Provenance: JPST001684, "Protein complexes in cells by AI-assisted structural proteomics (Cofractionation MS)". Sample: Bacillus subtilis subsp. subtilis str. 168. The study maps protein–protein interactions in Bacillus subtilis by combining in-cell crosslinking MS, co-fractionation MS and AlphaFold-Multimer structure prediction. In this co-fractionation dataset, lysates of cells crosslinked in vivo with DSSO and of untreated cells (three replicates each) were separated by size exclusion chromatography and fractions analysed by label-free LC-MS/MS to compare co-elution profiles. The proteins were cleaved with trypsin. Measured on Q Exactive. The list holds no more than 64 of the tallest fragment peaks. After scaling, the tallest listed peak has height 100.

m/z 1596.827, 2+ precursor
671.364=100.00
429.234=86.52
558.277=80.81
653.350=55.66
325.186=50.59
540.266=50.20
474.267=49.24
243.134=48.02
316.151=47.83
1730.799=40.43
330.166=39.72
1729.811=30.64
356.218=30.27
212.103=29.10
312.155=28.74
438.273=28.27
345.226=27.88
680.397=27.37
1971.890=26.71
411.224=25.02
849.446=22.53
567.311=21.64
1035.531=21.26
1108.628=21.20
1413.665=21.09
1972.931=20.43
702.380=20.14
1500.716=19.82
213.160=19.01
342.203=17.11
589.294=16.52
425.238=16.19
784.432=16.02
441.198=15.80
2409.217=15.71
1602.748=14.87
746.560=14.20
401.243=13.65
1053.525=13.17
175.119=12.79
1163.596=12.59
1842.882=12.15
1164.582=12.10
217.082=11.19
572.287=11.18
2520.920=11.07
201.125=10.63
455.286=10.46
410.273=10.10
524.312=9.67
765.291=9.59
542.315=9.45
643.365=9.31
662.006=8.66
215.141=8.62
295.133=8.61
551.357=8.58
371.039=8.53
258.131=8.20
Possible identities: {"ISEVLELPNLIEIQTSSYQWFLDEGLR": 0.99}
Calculated mass: 3191.6390 Da
Intensity explained: 76%
Bonds covered: 19 of 26
Source protein: DNA-directed RNA polymerase subunit beta (rpoB, P37870)
Location: 20-46
Measured neutral mass: 3191.639 Da
Identified fragments:
175.12: y1
345.23: y3
474.27: y4
589.29: y5
702.38: y6
849.45: y7
1035.53: y8
1163.60: y9
1413.67: y11
1500.72: y12
1729.81: y14
1842.88: y15
2409.22: y20
201.13: b2
330.17: b3
429.23: b4
542.32: b5
671.36: b6
784.43: b7
1108.63: b10
312.16: b3-H2O
411.22: b4-H2O
524.31: b5-H2O
653.35: b6-H2O
401.24: a4
643.37: a6
212.10: internal-PN
213.16: internal-VL
215.14: internal-LE-CO
217.08: internal-SE
243.13: internal-LE
316.15: internal-SEV
325.19: internal-LPN
342.20: internal-EVL
356.22: internal-LEL
438.27: internal-LPNL
455.29: internal-VLEL
567.31: internal-PNLIE
680.40: internal-PNLIEI
1730.80: y14 isotope